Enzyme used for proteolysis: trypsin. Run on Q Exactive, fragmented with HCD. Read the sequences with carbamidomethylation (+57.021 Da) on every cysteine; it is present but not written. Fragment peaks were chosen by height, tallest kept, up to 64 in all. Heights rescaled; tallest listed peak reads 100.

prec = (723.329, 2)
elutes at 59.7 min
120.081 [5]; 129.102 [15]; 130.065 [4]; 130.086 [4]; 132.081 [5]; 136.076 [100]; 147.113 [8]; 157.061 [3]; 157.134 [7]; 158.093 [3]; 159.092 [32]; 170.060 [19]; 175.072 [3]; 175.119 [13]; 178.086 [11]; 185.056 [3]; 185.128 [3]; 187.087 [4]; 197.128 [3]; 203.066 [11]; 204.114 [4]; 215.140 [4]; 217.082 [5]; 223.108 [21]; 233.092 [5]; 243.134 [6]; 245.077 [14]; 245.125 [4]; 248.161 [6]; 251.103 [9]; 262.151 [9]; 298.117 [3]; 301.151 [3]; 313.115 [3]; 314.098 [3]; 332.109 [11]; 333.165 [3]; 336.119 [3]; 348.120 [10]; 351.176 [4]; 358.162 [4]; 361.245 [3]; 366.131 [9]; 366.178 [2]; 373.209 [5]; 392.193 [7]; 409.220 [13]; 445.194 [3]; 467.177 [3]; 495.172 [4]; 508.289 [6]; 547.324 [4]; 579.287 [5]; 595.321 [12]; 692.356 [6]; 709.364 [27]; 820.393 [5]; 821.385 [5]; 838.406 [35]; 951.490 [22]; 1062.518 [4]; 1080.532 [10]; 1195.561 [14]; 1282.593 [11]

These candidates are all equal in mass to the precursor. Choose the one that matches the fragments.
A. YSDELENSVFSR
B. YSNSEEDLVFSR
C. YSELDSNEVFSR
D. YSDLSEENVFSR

Option A. Series b and y, matched ions: 14 for A, 7 for B, 8 for C and 9 for D.

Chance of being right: 99%
Ions assigned: 120.081 immonium F, 136.076 immonium Y, 158.093 y1-NH3, 175.072 SD-CO internal, 175.119 y1, 185.056 SD-H2O internal, 203.066 SD internal, 215.140 EL-CO internal, 217.082 DE-CO internal, 223.108 a2, 233.092 b2-H2O, 243.134 EL internal, 245.077 DE internal, 245.125 y2-NH3, 251.103 b2, 262.151 y2, 301.151 NSV internal, 314.098 SDE-H2O internal, 332.109 SDE internal, 348.120 b3-H2O, 358.162 DEL internal, 366.131 b3, 392.193 y3-NH3, 409.220 y3, 445.194 SDEL internal, 467.177 a4, 495.172 b4, 508.289 y4, 595.321 y5, 709.364 y6, 820.393 y7-H2O, 821.385 y7-NH3, 838.406 y7, 951.490 y8, 1062.518 y9-H2O, 1080.532 y9, 1195.561 y10, 1282.593 y11